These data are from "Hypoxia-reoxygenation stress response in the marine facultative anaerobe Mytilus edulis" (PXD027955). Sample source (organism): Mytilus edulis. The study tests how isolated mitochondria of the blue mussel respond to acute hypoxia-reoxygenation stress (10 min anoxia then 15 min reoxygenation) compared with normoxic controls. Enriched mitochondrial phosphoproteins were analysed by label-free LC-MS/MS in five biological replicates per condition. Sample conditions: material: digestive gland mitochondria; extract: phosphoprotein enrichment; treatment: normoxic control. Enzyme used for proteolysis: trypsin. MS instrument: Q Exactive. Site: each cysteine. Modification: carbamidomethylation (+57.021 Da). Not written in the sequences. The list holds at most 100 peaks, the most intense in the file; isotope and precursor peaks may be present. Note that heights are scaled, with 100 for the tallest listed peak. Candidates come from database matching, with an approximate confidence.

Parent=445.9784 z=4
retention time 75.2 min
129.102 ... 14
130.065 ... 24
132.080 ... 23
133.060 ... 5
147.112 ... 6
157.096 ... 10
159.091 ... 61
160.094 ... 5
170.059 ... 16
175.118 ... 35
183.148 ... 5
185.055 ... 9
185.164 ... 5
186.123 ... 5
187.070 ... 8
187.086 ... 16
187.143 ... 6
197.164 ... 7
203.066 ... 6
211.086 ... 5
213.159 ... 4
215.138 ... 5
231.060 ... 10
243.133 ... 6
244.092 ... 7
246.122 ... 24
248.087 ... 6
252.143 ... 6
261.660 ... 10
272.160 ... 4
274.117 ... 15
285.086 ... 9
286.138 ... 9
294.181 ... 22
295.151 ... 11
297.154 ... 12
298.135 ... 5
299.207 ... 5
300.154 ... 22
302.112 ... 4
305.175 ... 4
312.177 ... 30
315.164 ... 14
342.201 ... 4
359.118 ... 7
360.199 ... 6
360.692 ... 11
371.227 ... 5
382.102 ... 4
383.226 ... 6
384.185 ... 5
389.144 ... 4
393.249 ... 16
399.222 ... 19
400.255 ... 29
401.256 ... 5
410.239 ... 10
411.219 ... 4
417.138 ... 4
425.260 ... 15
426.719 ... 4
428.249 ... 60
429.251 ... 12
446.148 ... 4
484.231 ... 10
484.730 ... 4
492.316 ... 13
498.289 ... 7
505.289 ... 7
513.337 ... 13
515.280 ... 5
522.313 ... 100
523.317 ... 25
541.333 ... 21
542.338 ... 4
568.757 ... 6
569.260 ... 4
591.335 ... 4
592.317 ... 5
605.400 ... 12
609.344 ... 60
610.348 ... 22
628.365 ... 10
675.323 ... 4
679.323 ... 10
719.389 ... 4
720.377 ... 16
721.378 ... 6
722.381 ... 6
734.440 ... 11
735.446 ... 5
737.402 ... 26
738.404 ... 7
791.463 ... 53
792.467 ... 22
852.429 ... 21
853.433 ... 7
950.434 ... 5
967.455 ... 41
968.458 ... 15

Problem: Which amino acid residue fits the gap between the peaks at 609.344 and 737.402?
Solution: Between the peaks lies a gap of 128.058, matching glutamine (Q), for which the residue mass is 128.059.

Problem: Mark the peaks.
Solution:
mz,ion
522.313,y4
159.091,imm W
428.249,b4
609.344,y5
967.455,y8
175.118,y1
312.177,y2
400.255,a4
737.402,y6
523.317,y4 13C
246.122,int SW-CO
610.348,y5 13C
300.154,int GEI
852.429,y7
541.333,b5
720.377,y6-NH3
968.458,y8 13C
274.117,int SW
425.260,y3
315.164,b3
513.337,a5
429.251,b4 13C
297.154,b3-H2O
295.151,y2-NH3
360.692,y6-NH3++
484.231,y8++
231.060,int DD
261.660,y4++
628.365,b6
410.239,b4-H2O
187.070,int GE
244.092,int DQ
359.118,int DDQ
505.289,y4-NH3
853.433,y7 13C
738.404,y6 13C
568.757,y9-NH3++
360.199,y6-H2O++
243.133,int EI
721.378,y6-NH3 13C
203.066,int DD-CO
401.256,a4 13C
950.434,y8-NH3
592.317,y5-NH3
186.123,b2
215.138,int EI-CO
160.094,imm W 13C
298.135,b3-NH3
542.338,b5 13C
569.260,y9-NH3++ 13C
417.138,int WDD
719.389,y6-H2O
411.219,b4-NH3
426.719,y7++
305.175,y5++
484.730,y8++ 13C
302.112,int WD
591.335,y5-H2O
446.148,int DDQS
389.144,int SWD

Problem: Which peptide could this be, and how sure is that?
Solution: KGEILSWDDQSPIHR (very high, 99%)

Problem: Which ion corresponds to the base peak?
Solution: The ion observed at m/z 522.313 is y4. It represents the last 4 residues (PIHR), charge 1+.